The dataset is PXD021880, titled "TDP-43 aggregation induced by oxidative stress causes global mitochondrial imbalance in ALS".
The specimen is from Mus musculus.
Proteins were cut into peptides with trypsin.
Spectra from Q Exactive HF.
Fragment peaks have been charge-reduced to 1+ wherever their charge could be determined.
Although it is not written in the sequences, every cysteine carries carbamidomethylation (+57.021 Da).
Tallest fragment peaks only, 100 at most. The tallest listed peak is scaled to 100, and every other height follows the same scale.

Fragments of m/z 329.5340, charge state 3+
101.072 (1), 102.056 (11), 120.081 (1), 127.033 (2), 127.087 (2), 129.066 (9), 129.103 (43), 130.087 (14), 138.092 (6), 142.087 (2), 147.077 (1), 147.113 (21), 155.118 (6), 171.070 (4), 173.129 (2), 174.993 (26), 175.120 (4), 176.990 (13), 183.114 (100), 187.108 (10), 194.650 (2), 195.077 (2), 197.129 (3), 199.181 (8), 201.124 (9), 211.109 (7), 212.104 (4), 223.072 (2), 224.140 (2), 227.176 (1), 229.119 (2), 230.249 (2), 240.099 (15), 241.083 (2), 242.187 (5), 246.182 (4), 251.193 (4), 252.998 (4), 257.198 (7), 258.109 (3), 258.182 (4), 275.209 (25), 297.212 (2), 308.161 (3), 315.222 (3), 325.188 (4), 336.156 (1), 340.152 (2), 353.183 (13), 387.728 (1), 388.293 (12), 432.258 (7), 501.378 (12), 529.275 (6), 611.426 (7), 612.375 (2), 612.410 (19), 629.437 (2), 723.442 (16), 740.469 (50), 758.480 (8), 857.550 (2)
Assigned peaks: 147.113 y1 +K | 275.209 y2 +K | 388.293 y3 +I | 194.650 y3^2+ | 501.378 y4 +L | 251.193 y4^2+ | 629.437 y5 +Q | 315.222 y5^2+ | 758.480 y6 +E | 857.550 y7 +V | 229.119 b2 +EV | 129.103 y1-H2O | 130.087 y1-NH3 | 257.198 y2-H2O | 258.182 y2-NH3 | 612.410 y5-NH3 | 740.469 y6-H2O | 211.109 b2-H2O | 340.152 b3-H2O | 102.056 a1 | 201.124 a2 | 101.072 Q immonium
Assignment: EVEQLIKK, 0.99
PTMs: none
Molecular formula: C44H79N11O14
Monoisotopic mass: 985.5808 Da
Matched intensity: 46%
Backbone bonds with an ion: 7 of 7
Protein match: Proteasome subunit alpha type-4 (Psma4, Q9R1P0)
Protein's organism: Mus musculus
Precursor neutral mass: 985.580 Da
Order not shown by the fragments: none